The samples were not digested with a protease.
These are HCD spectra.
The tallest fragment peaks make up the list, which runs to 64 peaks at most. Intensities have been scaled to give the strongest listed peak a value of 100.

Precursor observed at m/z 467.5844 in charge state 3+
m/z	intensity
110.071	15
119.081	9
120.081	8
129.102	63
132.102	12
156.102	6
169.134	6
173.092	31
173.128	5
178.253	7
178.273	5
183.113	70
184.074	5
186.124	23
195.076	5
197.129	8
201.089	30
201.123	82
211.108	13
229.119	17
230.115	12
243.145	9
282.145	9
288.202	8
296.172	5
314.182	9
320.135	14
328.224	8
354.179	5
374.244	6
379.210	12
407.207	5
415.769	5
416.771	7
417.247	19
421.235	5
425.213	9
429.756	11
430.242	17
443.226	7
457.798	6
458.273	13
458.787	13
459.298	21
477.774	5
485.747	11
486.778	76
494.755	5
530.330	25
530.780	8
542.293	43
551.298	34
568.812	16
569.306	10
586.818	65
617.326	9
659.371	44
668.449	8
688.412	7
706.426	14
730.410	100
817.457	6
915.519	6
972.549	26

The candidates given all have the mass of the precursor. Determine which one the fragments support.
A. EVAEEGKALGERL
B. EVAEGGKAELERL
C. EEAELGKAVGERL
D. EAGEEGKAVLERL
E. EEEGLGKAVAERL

B, i.e. EVAEGGKAELERL.

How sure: very high
Ion assignments:
730.410	y6
201.123	a2
486.778	y9++
586.818	y11++
659.371	y5
542.293	y10-H2O++
551.298	y10++
173.092	internal AE-CO
201.089	internal AE
972.549	y9
530.330	y4
186.124	internal GK
417.247	y3
229.119	b2
211.108	b2-H2O
132.102	y1
429.756	y7++
314.182	internal GGKA
243.145	internal GGK
282.145	b3-H2O
288.202	y2
915.519	y8
477.774	y9-H2O++